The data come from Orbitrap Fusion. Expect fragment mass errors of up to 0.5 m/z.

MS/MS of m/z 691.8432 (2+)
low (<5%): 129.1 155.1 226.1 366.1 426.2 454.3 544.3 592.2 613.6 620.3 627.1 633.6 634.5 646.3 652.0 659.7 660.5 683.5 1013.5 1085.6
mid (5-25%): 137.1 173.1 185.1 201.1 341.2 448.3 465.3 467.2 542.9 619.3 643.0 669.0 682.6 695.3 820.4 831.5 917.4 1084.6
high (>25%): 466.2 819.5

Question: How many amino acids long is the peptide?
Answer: 12 residues long.

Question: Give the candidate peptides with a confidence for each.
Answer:
1) TVAS(ph)IK(+8)NDPPSR(+10)	0.99

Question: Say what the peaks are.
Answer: 173.1: a2 | 185.1: y1 | 201.1: b2 | 341.2: b4-H3PO4 | 448.3: y4-H2O | 454.3: b5-H3PO4 | 466.2: y4 | 467.2: y4 iso1 | 542.9: y10-H3PO4(2+) | 643.0: p-H3PO4(2+) | 695.3: y6 | 819.5: b8-H3PO4 | 820.4: b8-H3PO4 iso1 | 831.5: y7 | 917.4: b8 | 1084.6: y10-H3PO4 | 1085.6: y10-H3PO4 iso1